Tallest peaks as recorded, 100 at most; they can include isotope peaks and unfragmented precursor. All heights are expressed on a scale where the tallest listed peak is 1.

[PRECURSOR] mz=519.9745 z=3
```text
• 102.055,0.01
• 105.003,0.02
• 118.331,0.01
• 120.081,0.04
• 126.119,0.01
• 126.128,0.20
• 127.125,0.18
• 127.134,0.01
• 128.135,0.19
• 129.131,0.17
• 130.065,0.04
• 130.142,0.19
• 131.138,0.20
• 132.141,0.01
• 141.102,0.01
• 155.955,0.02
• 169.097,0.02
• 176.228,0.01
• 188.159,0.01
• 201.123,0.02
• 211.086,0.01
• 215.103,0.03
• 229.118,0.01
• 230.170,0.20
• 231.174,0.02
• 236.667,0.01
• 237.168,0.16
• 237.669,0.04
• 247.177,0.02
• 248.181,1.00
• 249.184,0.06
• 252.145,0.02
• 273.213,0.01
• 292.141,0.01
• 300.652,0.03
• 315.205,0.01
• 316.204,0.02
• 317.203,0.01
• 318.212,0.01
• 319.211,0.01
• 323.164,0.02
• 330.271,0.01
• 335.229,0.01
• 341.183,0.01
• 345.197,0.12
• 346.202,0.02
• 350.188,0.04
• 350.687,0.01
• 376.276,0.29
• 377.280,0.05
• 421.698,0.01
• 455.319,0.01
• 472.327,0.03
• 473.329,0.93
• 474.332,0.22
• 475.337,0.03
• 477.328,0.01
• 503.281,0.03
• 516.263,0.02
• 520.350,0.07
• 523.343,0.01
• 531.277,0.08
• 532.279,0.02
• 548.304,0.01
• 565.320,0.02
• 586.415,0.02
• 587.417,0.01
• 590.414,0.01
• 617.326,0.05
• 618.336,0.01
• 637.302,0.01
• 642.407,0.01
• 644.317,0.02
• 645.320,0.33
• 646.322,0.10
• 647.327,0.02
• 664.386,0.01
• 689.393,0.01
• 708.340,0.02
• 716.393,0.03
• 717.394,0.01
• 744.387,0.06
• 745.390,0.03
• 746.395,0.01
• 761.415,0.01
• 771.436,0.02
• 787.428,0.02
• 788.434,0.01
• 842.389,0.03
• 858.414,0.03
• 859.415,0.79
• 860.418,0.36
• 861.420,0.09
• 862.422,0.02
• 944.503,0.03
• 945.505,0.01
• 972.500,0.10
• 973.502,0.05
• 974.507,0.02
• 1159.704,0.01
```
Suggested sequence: [TMT6plex]-DWNVDLIPK[TMT6plex] 99%
PTMs: a TMT 6/10/11-plex tag on the N-terminus and a TMT 6/10/11-plex tag on K9
Chemical formula: C67[13C]8H118N14[15N]2O19
Calculated monoisotopic mass: 1556.8968 Da
Precursor error: +3.1 ppm
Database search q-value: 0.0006
Precursor neutral mass: 1556.902 Da
Peak assignments: {"126.119": "tag reporter", "126.128": "tag reporter", "127.125": "tag reporter", "127.134": "tag reporter", "128.135": "tag reporter", "129.131": "tag reporter", "130.142": "tag reporter", "131.138": "tag reporter", "132.141": "tag reporter 13C", "201.123": "int. DL-CO", "215.103": "int. VD", "229.118": "int. DL", "230.170": "cleaved tag", "231.174": "cleaved tag 13C", "237.168": "y2++", "237.669": "y2++ 13C", "317.203": "a1", "345.197": "b1", "346.202": "b1 13C", "376.276": "y1", "377.280": "y1 13C", "455.319": "y2-H2O", "473.329": "y2", "474.332": "y2 13C", "475.337": "y2 13C2", "503.281": "a2", "531.277": "b2", "532.279": "b2 13C", "586.415": "y3", "587.417": "y3 13C", "617.326": "a3", "645.320": "b3", "646.322": "b3 13C", "647.327": "b3 13C2", "716.393": "a4", "717.394": "a4 13C", "744.387": "b4", "745.390": "b4 13C", "746.395": "b4 13C2", "842.389": "b5-NH3", "859.415": "b5", "860.418": "b5 13C", "861.420": "b5 13C2", "862.422": "b5 13C3", "944.503": "a6", "945.505": "a6 13C", "972.500": "b6", "973.502": "b6 13C", "974.507": "b6 13C2"}

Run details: Organism(s): Homo sapiens. Conditions of this sample: run type: fraction series; material: synovial tissue; mixed groups: rheumatoid arthritis pools and osteoarthritis pools; extract: high pH reversed-phase peptide fraction. Proteins were subjected to digestion with trypsin. Which instrument and fragmentation? Q Exactive and HCD.